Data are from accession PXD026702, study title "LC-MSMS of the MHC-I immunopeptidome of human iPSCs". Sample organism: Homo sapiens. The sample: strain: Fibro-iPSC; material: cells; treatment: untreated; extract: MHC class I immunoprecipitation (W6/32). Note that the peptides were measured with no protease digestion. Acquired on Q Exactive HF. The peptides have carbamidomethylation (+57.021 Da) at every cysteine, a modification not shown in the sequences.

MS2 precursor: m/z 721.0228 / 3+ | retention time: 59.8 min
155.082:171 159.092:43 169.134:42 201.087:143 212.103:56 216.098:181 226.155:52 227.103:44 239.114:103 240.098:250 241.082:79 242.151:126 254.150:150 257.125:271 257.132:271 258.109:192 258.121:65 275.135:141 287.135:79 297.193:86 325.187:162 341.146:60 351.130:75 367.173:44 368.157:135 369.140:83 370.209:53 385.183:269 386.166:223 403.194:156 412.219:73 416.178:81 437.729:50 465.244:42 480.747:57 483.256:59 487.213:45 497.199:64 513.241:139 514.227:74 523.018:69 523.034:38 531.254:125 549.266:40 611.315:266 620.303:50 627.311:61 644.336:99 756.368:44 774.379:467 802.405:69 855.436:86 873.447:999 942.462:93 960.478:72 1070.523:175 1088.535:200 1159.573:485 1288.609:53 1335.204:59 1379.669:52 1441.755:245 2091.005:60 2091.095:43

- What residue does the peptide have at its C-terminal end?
  That is glutamine (Q).

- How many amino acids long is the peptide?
  21 residues long.

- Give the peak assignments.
  y2+ +QQ at 275.135 | y3+ +Q at 403.194 | y4+ +Q at 531.254 | y5+ +L at 644.336 | y7+ +SA at 802.405 | b2+ +GP at 155.082 | b3+ +V at 254.150 | b4+ +A at 325.187 | b5+ +S at 412.219 | b6+ +A at 483.256 | b7+ +Q at 611.315 | b8+ +Y at 774.379 | b9+ +V at 873.447 | b10+ +S at 960.478 | b11+ +Q at 1088.535 | b12+ +A at 1159.573 | b13+ +E at 1288.609 | y2-H2O+ at 257.125 | y2-NH3+ at 258.109 | y3-H2O+ at 385.183 | y3-NH3+ at 386.166 | y4-H2O+ at 513.241 | y4-NH3+ at 514.227 | y5-NH3+ at 627.311 | b6-H2O+ at 465.244 | b8-H2O+ at 756.368 | b9-H2O+ at 855.436 | b10-H2O+ at 942.462 | b11-H2O+ at 1070.523 | a3+ at 226.155 | a4+ at 297.193 | AE internal at 201.087 | SQ internal at 216.098 | LQ internal at 242.151 | SAQ internal at 287.135 | LQQ internal at 370.209 | SQAE internal at 416.178

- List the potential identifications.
  GPVASAQYVSQAEASALQQQQ
Conf.: 0.99

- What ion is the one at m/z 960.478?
  It is b10+ at m/z 960.478: the first 10 residues (GPVASAQYVS), charge 1+.

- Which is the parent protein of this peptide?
  Leukocyte receptor cluster member 8 (LENG8, Q96PV6), residues 65 to 85.

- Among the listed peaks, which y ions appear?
  y2, y3, y4, y5 and y7.